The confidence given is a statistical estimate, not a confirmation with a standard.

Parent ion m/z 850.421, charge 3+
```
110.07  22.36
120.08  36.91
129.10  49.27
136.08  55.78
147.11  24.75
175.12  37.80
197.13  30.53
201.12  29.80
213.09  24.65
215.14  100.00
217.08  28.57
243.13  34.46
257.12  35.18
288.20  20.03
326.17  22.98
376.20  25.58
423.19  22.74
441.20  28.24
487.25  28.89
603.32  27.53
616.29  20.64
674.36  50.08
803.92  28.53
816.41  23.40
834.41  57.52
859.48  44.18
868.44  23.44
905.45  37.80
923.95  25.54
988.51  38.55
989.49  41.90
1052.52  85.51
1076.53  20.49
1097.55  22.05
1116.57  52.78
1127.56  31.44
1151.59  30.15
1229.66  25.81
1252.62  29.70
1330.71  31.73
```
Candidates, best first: {"ELTDLNQEFETLQEK[Carbamidomethyl]AQVNSR": "90%"}
Theoretical neutral mass: 2548.2405 Da; Matched intensity: 50%; Protein match: Laminin subunit alpha-3 (LAMA3, Q16787); Position in protein: 1894-1914; Measured neutral mass: 2548.241 Da; Stretches of unproven order: E1-L2, T3-L5, N6-Q7, F9-E10, Q17-V18, N19-S20
Peak assignments:
```
110.07  22.36 (unknown)
120.08  36.91 (F immonium)
129.10  49.27 (unknown)
136.08  55.78 (unknown)
147.11  24.75 (unknown)
175.12  37.80 (y1)
197.13  30.53 (unknown)
201.12  29.80 (unknown)
213.09  24.65 (unknown)
215.14  100.00 (a2)
217.08  28.57 (internal TD)
243.13  34.46 (b2)
257.12  35.18 (unknown)
288.20  20.03 (unknown)
326.17  22.98 (b3-H2O)
376.20  25.58 (y3)
423.19  22.74 (unknown)
441.20  28.24 (b4-H2O)
487.25  28.89 (unknown)
603.32  27.53 (y5)
616.29  20.64 (unknown)
674.36  50.08 (y6)
803.92  28.53 (y13 2+)
816.41  23.40 (unknown)
834.41  57.52 (unknown)
859.48  44.18 (y7)
868.44  23.44 (y14 2+)
905.45  37.80 (unknown)
923.95  25.54 (y15-NH3 2+)
988.51  38.55 (y8)
989.49  41.90 (y16 2+)
1052.52  85.51 (unknown)
1076.53  20.49 (unknown)
1097.55  22.05 (unknown)
1116.57  52.78 (y9)
1127.56  31.44 (unknown)
1151.59  30.15 (unknown)
1229.66  25.81 (y10)
1252.62  29.70 (unknown)
1330.71  31.73 (y11)
```

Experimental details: The origin of the sample is Homo sapiens. Protease used: trypsin. Instrument used: Q Exactive HF.